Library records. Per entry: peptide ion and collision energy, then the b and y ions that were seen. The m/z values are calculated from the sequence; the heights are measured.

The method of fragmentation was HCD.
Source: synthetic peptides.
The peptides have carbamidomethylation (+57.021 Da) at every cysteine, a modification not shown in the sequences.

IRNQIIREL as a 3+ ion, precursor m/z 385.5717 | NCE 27
productMz=132.102; ab=0.20; ion=y1 | productMz=256.651; ab=0.05; ion=b4²⁺ | productMz=270.192; ab=0.06; ion=b2 | productMz=384.235; ab=0.11; ion=b3 | productMz=417.246; ab=0.22; ion=y3
productMz=512.294; ab=0.50; ion=b4 | productMz=521.312; ab=0.11; ion=y8²⁺ | productMz=530.330; ab=1.00; ion=y4 | productMz=625.378; ab=0.05; ion=b5 | productMz=643.414; ab=0.12; ion=y5

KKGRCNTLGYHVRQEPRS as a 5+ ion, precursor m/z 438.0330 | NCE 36
productMz=106.050; ab=0.09; ion=y1 | productMz=129.102; ab=0.41; ion=b2²⁺ | productMz=336.849; ab=0.28; ion=y8³⁺ | productMz=359.204; ab=0.47; ion=y3 | productMz=386.707; ab=0.06; ion=y6²⁺
productMz=391.204; ab=0.04; ion=y9³⁺ | productMz=423.224; ab=0.17; ion=b7²⁺ | productMz=436.241; ab=0.48; ion=y7²⁺ | productMz=447.906; ab=0.03; ion=y11³⁺ | productMz=504.770; ab=0.55; ion=y8²⁺
productMz=508.277; ab=0.18; ion=b9²⁺ | productMz=586.302; ab=0.10; ion=y9²⁺ | productMz=589.809; ab=0.08; ion=b10²⁺ | productMz=614.813; ab=1.00; ion=y10²⁺ | productMz=616.305; ab=0.12; ion=y5
productMz=643.987; ab=0.22; ion=y16³⁺ | productMz=671.355; ab=0.19; ion=y11²⁺

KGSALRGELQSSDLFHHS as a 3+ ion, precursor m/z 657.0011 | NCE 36
productMz=106.050; ab=0.04; ion=y1 | productMz=137.081; ab=0.01; ion=b3²⁺ | productMz=186.124; ab=0.07; ion=b2 | productMz=243.109; ab=1.00; ion=y2 | productMz=273.156; ab=0.02; ion=b3
productMz=307.193; ab=0.01; ion=b6²⁺ | productMz=335.703; ab=0.01; ion=b7²⁺ | productMz=344.193; ab=0.01; ion=b4 | productMz=380.168; ab=0.27; ion=y3 | productMz=400.225; ab=0.07; ion=b8²⁺
productMz=421.693; ab=0.01; ion=y7²⁺ | productMz=456.767; ab=0.09; ion=b9²⁺ | productMz=457.277; ab=0.04; ion=b5 | productMz=465.209; ab=0.02; ion=y8²⁺ | productMz=520.796; ab=0.10; ion=b10²⁺
productMz=527.236; ab=0.07; ion=y4 | productMz=564.312; ab=0.05; ion=b11²⁺ | productMz=607.828; ab=0.03; ion=b12²⁺ | productMz=640.320; ab=0.10; ion=y5 | productMz=665.341; ab=0.37; ion=b13²⁺
productMz=721.884; ab=0.13; ion=b14²⁺ | productMz=755.347; ab=0.05; ion=y6 | productMz=756.863; ab=0.02; ion=y13²⁺ | productMz=795.418; ab=0.08; ion=b15²⁺ | productMz=799.442; ab=0.07; ion=b8
productMz=813.405; ab=0.02; ion=y14²⁺ | productMz=842.379; ab=0.07; ion=y7 | productMz=848.924; ab=0.03; ion=y15²⁺ | productMz=863.947; ab=0.12; ion=b16²⁺ | productMz=892.440; ab=0.07; ion=y16²⁺
productMz=920.950; ab=0.26; ion=y17²⁺ | productMz=929.411; ab=0.10; ion=y8 | productMz=1329.676; ab=0.03; ion=b13

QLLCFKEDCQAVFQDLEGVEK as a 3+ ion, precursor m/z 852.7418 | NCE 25
productMz=147.113; ab=0.08; ion=y1 | productMz=242.150; ab=0.36; ion=b2 | productMz=276.155; ab=0.16; ion=y2 | productMz=355.234; ab=0.26; ion=b3 | productMz=375.224; ab=0.03; ion=y3
productMz=432.245; ab=0.29; ion=y4 | productMz=459.232; ab=0.06; ion=y8²⁺ | productMz=460.239; ab=0.01; ion=b7²⁺ | productMz=515.265; ab=0.07; ion=b4 | productMz=517.752; ab=0.03; ion=b8²⁺
productMz=532.767; ab=0.19; ion=y9²⁺ | productMz=561.288; ab=0.15; ion=y5 | productMz=582.301; ab=0.05; ion=y10²⁺ | productMz=597.768; ab=0.07; ion=b9²⁺ | productMz=617.819; ab=0.02; ion=y11²⁺
productMz=661.797; ab=0.07; ion=b10²⁺ | productMz=674.372; ab=0.18; ion=y6 | productMz=681.849; ab=0.01; ion=y12²⁺ | productMz=697.316; ab=0.34; ion=b11²⁺ | productMz=746.850; ab=0.11; ion=b12²⁺
productMz=761.864; ab=0.03; ion=y13²⁺ | productMz=789.399; ab=0.43; ion=y7 | productMz=820.384; ab=0.03; ion=b13²⁺ | productMz=917.457; ab=0.42; ion=y8 | productMz=919.471; ab=0.10; ion=b7
productMz=947.946; ab=0.03; ion=y16²⁺ | productMz=1021.480; ab=0.04; ion=y17²⁺ | productMz=1034.498; ab=0.04; ion=b8 | productMz=1064.526; ab=1.00; ion=y9 | productMz=1101.496; ab=0.07; ion=y18²⁺
productMz=1163.594; ab=0.30; ion=y10 | productMz=1194.528; ab=0.03; ion=b9 | productMz=1214.580; ab=0.01; ion=y20²⁺ | productMz=1234.631; ab=0.16; ion=y11 | productMz=1322.587; ab=0.02; ion=b10
productMz=1362.690; ab=0.02; ion=y12 | productMz=1393.624; ab=0.03; ion=b11 | productMz=1492.692; ab=0.04; ion=b12

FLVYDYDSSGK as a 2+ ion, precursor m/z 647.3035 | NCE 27
productMz=147.113; ab=0.01; ion=y1 | productMz=204.134; ab=0.02; ion=y2 | productMz=261.160; ab=1.00; ion=b2 | productMz=291.166; ab=0.04; ion=y3 | productMz=360.228; ab=0.15; ion=b3
productMz=378.198; ab=0.08; ion=y4 | productMz=467.693; ab=0.01; ion=y8²⁺ | productMz=493.225; ab=0.05; ion=y5 | productMz=517.227; ab=0.03; ion=y9²⁺ | productMz=523.292; ab=0.01; ion=b4
productMz=573.769; ab=0.01; ion=y10²⁺ | productMz=638.318; ab=0.01; ion=b5 | productMz=656.289; ab=0.14; ion=y6 | productMz=771.316; ab=0.27; ion=y7 | productMz=934.379; ab=0.70; ion=y8
productMz=1003.441; ab=0.01; ion=b8 | productMz=1033.447; ab=0.66; ion=y9 | productMz=1146.531; ab=0.05; ion=y10

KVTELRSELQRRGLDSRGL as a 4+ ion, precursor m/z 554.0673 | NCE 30
productMz=132.102; ab=0.05; ion=y1 | productMz=228.171; ab=0.03; ion=b2 | productMz=424.249; ab=0.21; ion=y11³⁺ | productMz=432.257; ab=0.19; ion=y4 | productMz=437.249; ab=0.04; ion=y8²⁺
productMz=458.261; ab=0.03; ion=b4 | productMz=548.308; ab=0.03; ion=y14³⁺ | productMz=586.003; ab=0.27; ion=y15³⁺ | productMz=594.671; ab=0.19; ion=b15³⁺ | productMz=629.017; ab=0.03; ion=y16³⁺
productMz=662.699; ab=1.00; ion=y17³⁺ | productMz=695.722; ab=0.81; ion=y18³⁺ | productMz=943.521; ab=0.03; ion=b8

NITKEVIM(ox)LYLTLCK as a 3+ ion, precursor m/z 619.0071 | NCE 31
productMz=147.113; ab=0.67; ion=y1 | productMz=228.134; ab=0.58; ion=b2 | productMz=307.143; ab=0.60; ion=y2 | productMz=420.228; ab=0.40; ion=y3 | productMz=473.257; ab=0.15; ion=b8²⁺
productMz=521.275; ab=0.52; ion=y4 | productMz=586.320; ab=0.17; ion=b5 | productMz=634.359; ab=1.00; ion=y5 | productMz=635.351; ab=0.19; ion=y10²⁺ | productMz=685.388; ab=0.37; ion=b6
productMz=763.920; ab=0.21; ion=y12²⁺ | productMz=797.423; ab=0.82; ion=y6 | productMz=814.444; ab=0.78; ion=y13²⁺ | productMz=910.507; ab=0.72; ion=y7

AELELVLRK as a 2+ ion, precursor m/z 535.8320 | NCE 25
productMz=147.113; ab=0.08; ion=y1 | productMz=201.087; ab=0.46; ion=b2 | productMz=303.214; ab=0.10; ion=y2 | productMz=314.171; ab=0.21; ion=b3 | productMz=379.250; ab=0.05; ion=y6²⁺
productMz=416.298; ab=0.16; ion=y3 | productMz=435.792; ab=1.00; ion=y7²⁺ | productMz=443.214; ab=0.17; ion=b4 | productMz=462.779; ab=0.09; ion=b8²⁺ | productMz=500.314; ab=0.18; ion=y8²⁺
productMz=515.366; ab=0.28; ion=y4 | productMz=556.298; ab=0.10; ion=b5 | productMz=628.450; ab=0.43; ion=y5 | productMz=655.366; ab=0.05; ion=b6 | productMz=757.493; ab=0.43; ion=y6
productMz=870.577; ab=0.41; ion=y7 | productMz=924.551; ab=0.14; ion=b8